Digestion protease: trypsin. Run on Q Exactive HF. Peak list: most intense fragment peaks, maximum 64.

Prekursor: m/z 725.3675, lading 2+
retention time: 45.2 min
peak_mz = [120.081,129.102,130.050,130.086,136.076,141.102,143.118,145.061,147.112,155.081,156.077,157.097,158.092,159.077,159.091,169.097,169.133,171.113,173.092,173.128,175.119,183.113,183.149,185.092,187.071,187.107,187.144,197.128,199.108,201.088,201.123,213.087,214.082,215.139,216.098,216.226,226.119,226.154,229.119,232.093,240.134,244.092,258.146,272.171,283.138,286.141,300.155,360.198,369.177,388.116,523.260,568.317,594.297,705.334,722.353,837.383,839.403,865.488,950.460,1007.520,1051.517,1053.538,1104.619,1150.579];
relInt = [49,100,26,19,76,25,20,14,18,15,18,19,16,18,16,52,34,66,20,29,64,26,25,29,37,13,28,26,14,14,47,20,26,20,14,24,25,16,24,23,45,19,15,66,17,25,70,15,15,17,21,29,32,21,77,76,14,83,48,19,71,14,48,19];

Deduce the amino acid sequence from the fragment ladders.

The precursor, m/z 725.3675 with charge state 2+, has neutral mass 1448.720 Da.

y series (read from the C-terminus; start 19.018, water plus a proton):
y1 175.119: +156.101 = R
y? 360.198: +185.079 = possibly A + N, or G + Q
y? 523.260: +163.062 = Y
y? 594.297: +71.037 = A
y? 722.353: +128.056 = Q
y? 837.383: +115.030 = D
y? 950.460: +113.077 = L/I
y? 1051.517: +101.057 = T
y? 1150.579: +99.062 = V
Beyond the last y ion, up to the whole peptide (MH+): 299.15 = possibly L/I + W

b fragments, read from the N-terminus, starting with one proton (1.007):
b2 171.113: +170.106 = possibly A + V, or G + L/I
b3 300.155: +129.042 = E

So far the sequence reads (170.106 Da)EVTLDQAY(185.079 Da)R, with masses in place of the unread parts. I and L are not distinguished.

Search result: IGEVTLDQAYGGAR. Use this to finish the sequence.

Gap 170.106 -> IG (170.106)
Gap 185.079 -> GGA (185.080)
The peptide's calculated mass is 1448.726 Da.

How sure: secure, 99%
Marked peaks:
- y(1), 175.119
- y(4), 360.198
- y(5), 523.260
- y(6), 594.297
- y(7), 722.353
- y(8), 837.383
- y(9), 950.460
- y(10), 1051.517
- y(11), 1150.579
- b(2), 171.113
- b(3), 300.155
- y(1)-NH3, 158.092
- y(7)-NH3, 705.334
- b(8)-NH3, 839.403
- a(2), 143.118
- internal-GEV, 286.141
- immonium Y, 136.076